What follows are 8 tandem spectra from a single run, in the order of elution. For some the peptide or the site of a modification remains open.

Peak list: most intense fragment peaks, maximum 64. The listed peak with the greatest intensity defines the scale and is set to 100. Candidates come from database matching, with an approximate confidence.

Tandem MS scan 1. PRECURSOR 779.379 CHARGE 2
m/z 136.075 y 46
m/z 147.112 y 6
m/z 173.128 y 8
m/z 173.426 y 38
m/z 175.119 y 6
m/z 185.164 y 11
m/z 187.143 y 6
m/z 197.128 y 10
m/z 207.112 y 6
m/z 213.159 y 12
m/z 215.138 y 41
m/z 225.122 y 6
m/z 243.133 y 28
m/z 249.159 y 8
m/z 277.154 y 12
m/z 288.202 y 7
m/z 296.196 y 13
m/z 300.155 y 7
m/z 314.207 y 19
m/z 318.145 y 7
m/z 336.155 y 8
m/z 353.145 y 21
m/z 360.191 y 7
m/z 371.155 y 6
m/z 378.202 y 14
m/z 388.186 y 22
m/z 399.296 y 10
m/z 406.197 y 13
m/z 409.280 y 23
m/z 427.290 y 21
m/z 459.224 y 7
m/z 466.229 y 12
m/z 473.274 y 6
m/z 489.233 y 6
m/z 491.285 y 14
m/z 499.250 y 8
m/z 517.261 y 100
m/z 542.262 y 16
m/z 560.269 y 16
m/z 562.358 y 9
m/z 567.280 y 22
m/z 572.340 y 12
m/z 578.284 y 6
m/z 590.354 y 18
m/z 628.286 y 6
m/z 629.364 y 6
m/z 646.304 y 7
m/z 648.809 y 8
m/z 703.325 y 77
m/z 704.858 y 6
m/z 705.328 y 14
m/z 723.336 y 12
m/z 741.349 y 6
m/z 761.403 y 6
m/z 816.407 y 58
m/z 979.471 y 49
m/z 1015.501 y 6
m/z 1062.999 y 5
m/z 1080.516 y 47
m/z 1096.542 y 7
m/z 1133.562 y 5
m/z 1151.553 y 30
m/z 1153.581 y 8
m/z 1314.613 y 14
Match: ELYATYLGEPGSEK selected as M+1, confident
Chemical formula: C70H105N15O25; Matched intensity: 65%; Bond coverage: 9 of 13; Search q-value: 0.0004; Source protein: Iron hydrogenase small subunit (CLOSTASPAR_04877, C0D6I0)
Marked peaks:
m/z 136.075: imm(Y)
m/z 147.112: y1
m/z 215.138: a2
m/z 225.122: b2-H2O
m/z 243.133: b2
m/z 249.159: int. LY-CO
m/z 277.154: int. LY
m/z 300.155: int. LGE
m/z 318.145: int. YAT-H2O
m/z 336.155: int. YAT
m/z 371.155: int. EPGS
m/z 378.202: a3
m/z 388.186: b3-H2O
m/z 406.197: b3
m/z 459.224: b4-H2O
m/z 499.250: y5-H2O
m/z 517.261: y5
m/z 560.269: b5-H2O
m/z 567.280: y11-H2O^2
m/z 578.284: b5
m/z 628.286: y6-H2O
m/z 646.304: y6
m/z 648.809: y12-H2O^2
m/z 703.325: y7
m/z 723.336: b6-H2O
m/z 741.349: b6
m/z 816.407: y8
m/z 979.471: y9
m/z 1080.516: y10
m/z 1151.553: y11
m/z 1314.613: y12

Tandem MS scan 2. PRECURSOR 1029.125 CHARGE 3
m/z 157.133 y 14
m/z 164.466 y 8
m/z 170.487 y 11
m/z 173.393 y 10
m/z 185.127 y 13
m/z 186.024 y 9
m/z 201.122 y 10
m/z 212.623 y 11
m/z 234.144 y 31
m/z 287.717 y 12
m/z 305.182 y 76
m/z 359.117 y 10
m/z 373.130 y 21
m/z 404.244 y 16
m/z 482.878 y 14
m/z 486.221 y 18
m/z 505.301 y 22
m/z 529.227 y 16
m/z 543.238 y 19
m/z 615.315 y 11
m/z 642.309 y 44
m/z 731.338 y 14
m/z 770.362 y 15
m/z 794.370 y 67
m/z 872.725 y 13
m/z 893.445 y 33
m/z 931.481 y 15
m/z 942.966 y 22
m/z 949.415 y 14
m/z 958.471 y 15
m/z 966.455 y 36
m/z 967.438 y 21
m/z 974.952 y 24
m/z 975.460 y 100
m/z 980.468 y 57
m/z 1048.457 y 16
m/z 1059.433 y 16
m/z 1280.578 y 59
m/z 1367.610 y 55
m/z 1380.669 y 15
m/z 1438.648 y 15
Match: ALDDAGVQYDLDQQNASGDQSVC[+58.0055]QTVASK selected as M+1, tentative; or ALDDAGVQYDLDQQN[+0.9840]ASGDQSVC[+58.0055]QTVASK, doubtful; or ALDDAGVQYDLDQ[+0.9840]QNASGDQSVC[+58.0055]QTVASK, doubtful; or ALDDAGVQYDLDQQ[+0.9840]NASGDQSVC[+58.0055]QTVASK, doubtful
Either deamidation, or the instrument picked a heavier isotope.
Source protein: ABC transporter substrate binding protein (CLOSTASPAR_05830, C0D980)
Marked peaks (best match):
m/z 157.133: a2
m/z 185.127: b2
m/z 201.122: int. TV
m/z 234.144: y2
m/z 305.182: y3
m/z 359.117: int. DDAG
m/z 404.244: y4
m/z 486.221: b5
m/z 505.301: y5
m/z 543.238: b6
m/z 642.309: b7
m/z 770.362: b8
m/z 794.370: y7
m/z 893.445: y8
m/z 980.468: y9
m/z 1048.457: b10
m/z 1280.578: y12
m/z 1367.610: y13
m/z 1438.648: y14

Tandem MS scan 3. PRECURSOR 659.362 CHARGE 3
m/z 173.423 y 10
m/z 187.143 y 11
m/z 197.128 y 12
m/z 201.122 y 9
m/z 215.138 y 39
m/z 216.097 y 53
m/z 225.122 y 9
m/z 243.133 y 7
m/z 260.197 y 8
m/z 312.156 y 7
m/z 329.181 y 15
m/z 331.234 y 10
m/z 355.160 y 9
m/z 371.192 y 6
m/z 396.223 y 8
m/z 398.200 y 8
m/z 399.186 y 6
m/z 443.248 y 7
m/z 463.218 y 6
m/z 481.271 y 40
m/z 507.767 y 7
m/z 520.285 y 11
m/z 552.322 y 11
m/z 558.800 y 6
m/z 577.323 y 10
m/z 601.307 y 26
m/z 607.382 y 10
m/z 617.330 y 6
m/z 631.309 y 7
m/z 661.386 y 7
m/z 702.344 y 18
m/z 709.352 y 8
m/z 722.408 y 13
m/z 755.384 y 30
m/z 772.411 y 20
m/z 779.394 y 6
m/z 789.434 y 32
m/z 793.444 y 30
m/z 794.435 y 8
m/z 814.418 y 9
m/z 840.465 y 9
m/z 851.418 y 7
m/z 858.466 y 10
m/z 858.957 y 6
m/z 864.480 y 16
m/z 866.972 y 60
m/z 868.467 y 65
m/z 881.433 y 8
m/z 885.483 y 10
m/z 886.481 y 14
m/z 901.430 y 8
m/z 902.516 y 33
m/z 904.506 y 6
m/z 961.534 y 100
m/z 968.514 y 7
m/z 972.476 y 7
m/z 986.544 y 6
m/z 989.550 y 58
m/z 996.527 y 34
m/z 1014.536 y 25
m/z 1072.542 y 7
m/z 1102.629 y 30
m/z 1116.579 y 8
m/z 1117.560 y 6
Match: ELGYRPGLQPAADYIAIK selected as M+1, confident
Chemical formula: C91H143N23O26; Matched intensity: 54%; Bond coverage: 10 of 17; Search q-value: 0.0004; Source protein: Carbamoyl phosphate synthase large chain (carB, A0ABV1DB06)
Marked peaks:
m/z 215.138: a2
m/z 225.122: b2-H2O
m/z 243.133: b2
m/z 260.197: y2
m/z 331.234: y3
m/z 355.160: int. PAAD
m/z 396.223: int. PGLQ
m/z 463.218: b4
m/z 481.271: y9^2
m/z 507.767: b9^2
m/z 601.307: b5-H2O
m/z 607.382: y5
m/z 631.309: int. PAADYI
m/z 722.408: y6
m/z 755.384: b7-H2O
m/z 793.444: y7
m/z 858.466: y16-NH3^2
m/z 864.480: y8
m/z 866.972: y16^2
m/z 868.467: b8-H2O
m/z 886.481: b8
m/z 961.534: y9
m/z 986.544: a9
m/z 996.527: b9-H2O
m/z 1014.536: b9

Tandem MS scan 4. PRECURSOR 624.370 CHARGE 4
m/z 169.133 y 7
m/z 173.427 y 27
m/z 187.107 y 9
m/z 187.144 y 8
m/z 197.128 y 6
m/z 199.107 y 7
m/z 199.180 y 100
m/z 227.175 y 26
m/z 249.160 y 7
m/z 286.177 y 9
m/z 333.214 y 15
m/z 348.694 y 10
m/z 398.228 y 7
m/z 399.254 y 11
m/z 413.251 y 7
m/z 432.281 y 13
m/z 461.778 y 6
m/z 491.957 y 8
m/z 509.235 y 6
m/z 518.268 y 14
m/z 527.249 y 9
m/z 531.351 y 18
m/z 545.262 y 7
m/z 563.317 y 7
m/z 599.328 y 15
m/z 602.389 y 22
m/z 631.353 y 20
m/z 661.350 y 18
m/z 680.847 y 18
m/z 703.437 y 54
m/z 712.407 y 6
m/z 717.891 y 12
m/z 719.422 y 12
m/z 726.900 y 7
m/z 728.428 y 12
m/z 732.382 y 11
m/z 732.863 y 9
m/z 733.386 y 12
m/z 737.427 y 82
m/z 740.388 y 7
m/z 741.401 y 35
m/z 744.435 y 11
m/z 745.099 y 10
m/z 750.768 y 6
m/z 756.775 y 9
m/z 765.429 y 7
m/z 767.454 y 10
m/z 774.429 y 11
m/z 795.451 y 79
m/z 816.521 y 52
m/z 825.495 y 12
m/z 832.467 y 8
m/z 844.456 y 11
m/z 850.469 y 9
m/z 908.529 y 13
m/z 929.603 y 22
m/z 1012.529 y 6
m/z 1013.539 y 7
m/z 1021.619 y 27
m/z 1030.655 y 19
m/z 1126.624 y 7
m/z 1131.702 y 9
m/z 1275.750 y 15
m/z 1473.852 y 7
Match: LIGSAQRVPVPTGSTTILTAVVK(cm)K, tentative; or LIGSAQRVPVPTGSTTILTAVVKK(cm), doubtful
The peaks do not settle the modification site.
Marked peaks (best match):
m/z 169.133: int. VP-CO
m/z 197.128: int. VP
m/z 199.107: int. PT
m/z 199.180: a2
m/z 227.175: b2
m/z 286.177: int. VK(cm)
m/z 333.214: y2
m/z 413.251: b8^2
m/z 432.281: y3
m/z 461.778: b9^2
m/z 491.957: y14^3
m/z 531.351: y4
m/z 602.389: y5
m/z 703.437: y6
m/z 728.428: y14-H2O^2
m/z 737.427: y14^2
m/z 756.775: y22^3
m/z 774.429: b16-H2O^2
m/z 816.521: y7
m/z 825.495: b8
m/z 929.603: y8
m/z 1021.619: b10
m/z 1030.655: y9
m/z 1131.702: y10
m/z 1275.750: y12
m/z 1473.852: y14

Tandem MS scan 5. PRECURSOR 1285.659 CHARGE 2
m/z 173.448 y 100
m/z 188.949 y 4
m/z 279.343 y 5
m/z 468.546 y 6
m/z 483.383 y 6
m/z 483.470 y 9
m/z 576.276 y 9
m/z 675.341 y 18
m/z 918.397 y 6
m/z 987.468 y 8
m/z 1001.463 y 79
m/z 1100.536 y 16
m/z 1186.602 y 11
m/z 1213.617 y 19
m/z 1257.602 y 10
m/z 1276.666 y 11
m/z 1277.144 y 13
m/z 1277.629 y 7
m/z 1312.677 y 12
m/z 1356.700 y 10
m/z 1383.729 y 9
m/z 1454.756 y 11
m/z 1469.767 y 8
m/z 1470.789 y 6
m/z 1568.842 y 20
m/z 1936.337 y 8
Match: VSSLDELQDKAAVLVPNDVSNEAR selected as M+1, fairly confident
Chemical formula: C108H181N31O41; Matched intensity: 57%; Bond coverage: 9 of 23; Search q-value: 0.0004; Source protein: MetQ/NlpA family ABC transporter substrate-binding protein (WMQ36_22105, A0ABV1DBB4)
Marked peaks:
m/z 576.276: y5
m/z 675.341: y6
m/z 987.468: b9
m/z 1001.463: y9
m/z 1100.536: y10
m/z 1186.602: b11
m/z 1213.617: y11
m/z 1276.666: p-NH3^2
m/z 1312.677: y12
m/z 1356.700: b13
m/z 1383.729: y13
m/z 1454.756: y14
m/z 1469.767: b14
m/z 1568.842: b15

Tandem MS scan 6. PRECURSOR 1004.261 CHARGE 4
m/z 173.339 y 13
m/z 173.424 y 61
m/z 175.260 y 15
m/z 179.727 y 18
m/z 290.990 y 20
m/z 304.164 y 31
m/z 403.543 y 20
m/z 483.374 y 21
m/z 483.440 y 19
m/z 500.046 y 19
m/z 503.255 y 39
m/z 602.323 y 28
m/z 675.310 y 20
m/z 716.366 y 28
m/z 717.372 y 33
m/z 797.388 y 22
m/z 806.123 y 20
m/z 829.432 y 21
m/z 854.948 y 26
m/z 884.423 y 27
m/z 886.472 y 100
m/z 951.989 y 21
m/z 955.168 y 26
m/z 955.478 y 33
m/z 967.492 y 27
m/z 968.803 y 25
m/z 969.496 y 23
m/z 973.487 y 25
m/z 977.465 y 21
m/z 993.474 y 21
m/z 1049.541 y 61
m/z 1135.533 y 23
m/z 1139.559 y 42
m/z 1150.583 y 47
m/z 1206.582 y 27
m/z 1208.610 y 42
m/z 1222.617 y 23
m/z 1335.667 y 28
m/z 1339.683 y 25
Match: VGFVGGQEINPIKLGSSGFQQGVDYVNATYGLNVEAQR selected as M+2, tentative
Marked peaks:
m/z 304.164: b3
m/z 503.255: y4
m/z 602.323: y5
m/z 716.366: y6
m/z 717.372: y6 isotope
m/z 886.472: y8
m/z 1049.541: y9
m/z 1150.583: y10
m/z 1335.667: y12

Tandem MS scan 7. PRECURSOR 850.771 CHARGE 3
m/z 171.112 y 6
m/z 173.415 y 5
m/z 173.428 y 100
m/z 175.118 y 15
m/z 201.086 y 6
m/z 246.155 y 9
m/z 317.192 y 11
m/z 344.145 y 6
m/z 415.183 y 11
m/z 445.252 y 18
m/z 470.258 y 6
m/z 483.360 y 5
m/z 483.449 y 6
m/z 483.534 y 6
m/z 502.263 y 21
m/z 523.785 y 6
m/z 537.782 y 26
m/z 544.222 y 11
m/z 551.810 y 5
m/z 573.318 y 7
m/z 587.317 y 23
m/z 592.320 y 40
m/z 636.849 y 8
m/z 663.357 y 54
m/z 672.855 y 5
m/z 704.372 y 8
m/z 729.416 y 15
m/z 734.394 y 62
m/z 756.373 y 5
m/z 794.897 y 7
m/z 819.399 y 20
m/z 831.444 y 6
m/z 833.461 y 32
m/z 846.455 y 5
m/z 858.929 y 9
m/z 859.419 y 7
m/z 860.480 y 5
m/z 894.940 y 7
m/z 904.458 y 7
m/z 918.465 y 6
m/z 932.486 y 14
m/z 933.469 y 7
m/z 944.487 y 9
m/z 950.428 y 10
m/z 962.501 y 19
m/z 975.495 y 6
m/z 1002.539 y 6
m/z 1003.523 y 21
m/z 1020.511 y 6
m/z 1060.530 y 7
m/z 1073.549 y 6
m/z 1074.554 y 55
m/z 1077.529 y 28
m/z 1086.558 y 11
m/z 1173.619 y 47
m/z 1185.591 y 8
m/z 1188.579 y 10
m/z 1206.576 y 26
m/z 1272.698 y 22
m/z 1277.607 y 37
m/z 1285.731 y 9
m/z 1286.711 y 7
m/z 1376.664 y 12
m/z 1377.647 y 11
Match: VRLYGDDIAAVVAEDEVAAFQAAR selected as M+1, confident
Chemical formula: C112H177N31O37; Matched intensity: 68%; Bond coverage: 18 of 23; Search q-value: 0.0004; Source protein: Xanthine dehydrogenase subunit XdhA (xdhA, A0ABV1D4M5)
Marked peaks:
m/z 171.112: int. AV
m/z 175.118: y1
m/z 201.086: int. AE
m/z 246.155: y2
m/z 317.192: y3
m/z 344.145: int. DDI
m/z 415.183: int. DDIA
m/z 445.252: y4
m/z 502.263: b9^2
m/z 537.782: b10^2
m/z 587.317: b11^2
m/z 592.320: y5
m/z 636.849: b12^2
m/z 663.357: y6
m/z 704.372: b6
m/z 734.394: y7
m/z 819.399: b7
m/z 833.461: y8
m/z 858.929: b16^2
m/z 932.486: b8
m/z 944.487: y9-H2O
m/z 962.501: y9
m/z 1003.523: b9
m/z 1074.554: b10
m/z 1077.529: y10
m/z 1173.619: b11
m/z 1188.579: y11-H2O
m/z 1206.576: y11
m/z 1272.698: b12
m/z 1277.607: y12
m/z 1376.664: y13

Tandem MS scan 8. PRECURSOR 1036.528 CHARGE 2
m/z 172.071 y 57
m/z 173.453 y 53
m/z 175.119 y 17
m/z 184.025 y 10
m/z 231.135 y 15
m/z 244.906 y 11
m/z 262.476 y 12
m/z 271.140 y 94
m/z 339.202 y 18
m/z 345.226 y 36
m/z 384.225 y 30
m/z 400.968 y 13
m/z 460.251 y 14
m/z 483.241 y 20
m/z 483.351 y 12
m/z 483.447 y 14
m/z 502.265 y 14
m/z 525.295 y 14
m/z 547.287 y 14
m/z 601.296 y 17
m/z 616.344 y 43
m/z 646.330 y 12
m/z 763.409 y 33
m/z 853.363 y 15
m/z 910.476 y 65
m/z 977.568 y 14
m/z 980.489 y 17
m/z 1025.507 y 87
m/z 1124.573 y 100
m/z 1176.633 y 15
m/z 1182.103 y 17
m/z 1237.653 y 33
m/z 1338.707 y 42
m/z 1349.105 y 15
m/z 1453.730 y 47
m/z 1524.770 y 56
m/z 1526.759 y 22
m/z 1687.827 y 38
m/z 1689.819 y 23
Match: GNVLYADTLVDFFGVDAVR selected as M+1, confident
Chemical formula: C95H143N23O29; Matched intensity: 70%; Bond coverage: 15 of 18; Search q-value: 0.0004
Marked peaks:
m/z 172.071: b2
m/z 175.119: y1
m/z 271.140: b3
m/z 345.226: y3
m/z 384.225: b4
m/z 460.251: y4
m/z 547.287: b5
m/z 601.296: b6-NH3
m/z 616.344: y6
m/z 763.409: y7
m/z 910.476: y8
m/z 1025.507: y9
m/z 1124.573: y10
m/z 1237.653: y11
m/z 1338.707: y12
m/z 1453.730: y13
m/z 1524.770: y14
m/z 1687.827: y15

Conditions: Study of urolithin metabolism by gut Enterocloster species. Cultures of E. asparagiformis, E. citroniae and E. pacaense were treated with urolithin M6 or DMSO vehicle, and untargeted proteomics was used to find proteins induced by the urolithin, leading to a 10-hydroxy urolithin dehydroxylase operon (uxd). Anaerobic cultures treated 4 h with 50 µM urolithin M6 or DMSO; cells pelleted, PBS-washed, sonicated in Tris/NaCl lysis buffer with protease inhibitors; soluble proteins analysed by untargeted LC-MS/MS on an Orbitrap Fusion. Conditions of this sample: material: cell lysate; treatment: vehicle (DMSO); time: 4 h. Cleaved with trypsin. Acquisition was done on Orbitrap Fusion.